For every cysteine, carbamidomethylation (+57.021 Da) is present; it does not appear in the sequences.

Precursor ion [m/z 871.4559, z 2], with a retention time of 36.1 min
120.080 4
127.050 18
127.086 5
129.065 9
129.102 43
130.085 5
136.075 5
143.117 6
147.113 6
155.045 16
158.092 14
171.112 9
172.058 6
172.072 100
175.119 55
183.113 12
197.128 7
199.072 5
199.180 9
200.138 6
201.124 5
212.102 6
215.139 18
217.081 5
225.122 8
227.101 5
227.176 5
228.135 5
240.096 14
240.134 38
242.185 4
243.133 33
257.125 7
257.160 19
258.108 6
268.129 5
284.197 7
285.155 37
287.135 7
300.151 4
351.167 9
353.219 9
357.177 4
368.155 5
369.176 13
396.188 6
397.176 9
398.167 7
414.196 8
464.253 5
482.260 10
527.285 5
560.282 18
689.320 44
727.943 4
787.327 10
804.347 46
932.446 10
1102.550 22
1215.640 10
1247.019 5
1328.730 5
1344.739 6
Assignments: 175.119 -> y(1); 560.282 -> y(4); 689.320 -> y(5); 804.347 -> y(6); 932.446 -> y(7); 1102.550 -> y(9); 1215.640 -> y(10); 1328.730 -> y(11); 172.072 -> b(2); 285.155 -> b(3); 414.196 -> b(4); 527.285 -> b(5); 158.092 -> y(1)-NH3; 287.135 -> y(2)-NH3; 787.327 -> y(6)-NH3; 155.045 -> b(2)-NH3; 268.129 -> b(3)-NH3; 396.188 -> b(4)-H2O; 397.176 -> b(4)-NH3; 257.160 -> a(3); 143.117 -> internal LG-CO; 171.112 -> internal LG; 199.180 -> internal LL-CO; 200.138 -> internal NL-CO; 215.139 -> internal LE-CO; 225.122 -> internal LE-H2O; 227.176 -> internal LL; 228.135 -> internal NL; 240.096 -> internal EQ-H2O; 242.185 -> internal LK; 243.133 -> internal LE; 257.125 -> internal QQ; 258.108 -> internal EQ; 284.197 -> internal LLG; 357.177 -> internal NLE
Likeliest peptide: GNLELLGLKN[+0.9840]EQQER (firm)
Monoisotopic mass: 1740.9006 Da; Explained intensity: 69%; Backbone bonds with an ion: 10 of 14; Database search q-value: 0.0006

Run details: Protein digestion was performed with trypsin. Ion dissociation was performed by HCD.